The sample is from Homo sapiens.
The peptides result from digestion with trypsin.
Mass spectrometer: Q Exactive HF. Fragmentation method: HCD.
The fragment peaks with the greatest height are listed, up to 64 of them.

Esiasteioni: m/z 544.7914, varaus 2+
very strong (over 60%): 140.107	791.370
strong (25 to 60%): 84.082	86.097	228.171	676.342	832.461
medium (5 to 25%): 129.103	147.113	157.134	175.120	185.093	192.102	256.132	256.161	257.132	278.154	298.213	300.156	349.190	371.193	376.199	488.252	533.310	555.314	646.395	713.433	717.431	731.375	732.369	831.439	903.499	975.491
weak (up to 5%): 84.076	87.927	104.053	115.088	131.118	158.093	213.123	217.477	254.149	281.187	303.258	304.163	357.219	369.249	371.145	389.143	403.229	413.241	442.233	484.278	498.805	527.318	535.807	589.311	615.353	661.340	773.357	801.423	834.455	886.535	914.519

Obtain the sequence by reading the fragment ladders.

The precursor, m/z 544.7914 with charge state 2+, has neutral mass 1087.568 Da.

y series, read from the C-terminus, starting from water plus a proton (19.018):
y1 175.120: +156.102 = R
y2 304.163: +129.043 = E
y3 403.229: +99.066 = V
y4 589.311: +186.082 = W
y5 676.342: +87.031 = S
y6 791.370: +115.028 = D
y(n) 975.491: +184.121 = a gap consistent with A + L/I
From: last y ion; to: whole peptide (MH+); difference: 113.08 = L/I

b ions in order from the N-terminus, measured from a proton (1.007):
b(n) 298.213: +297.206 = a gap, not read here
b(n) 413.241: +115.028 = D

Partial sequence: L<gap 184.121>DSWVER. L is written for L/I.

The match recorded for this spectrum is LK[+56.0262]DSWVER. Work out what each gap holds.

K[+56.0262] accounts for the 184.121 gap (calc. 184.121).
Whole peptide: calculated 1087.566 Da, measured 1087.568.

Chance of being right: 90%
Annotation: 86.097 [imm L/I], 158.093 [y_1-NH3], 175.120 [y_1], 281.187 [b_2-NH3], 298.213 [b_2], 304.163 [y_2], 403.229 [y_3], 413.241 [b_3], 488.252 [y_7++], 589.311 [y_4], 676.342 [y_5], 773.357 [y_6-H2O], 791.370 [y_6], 975.491 [y_7]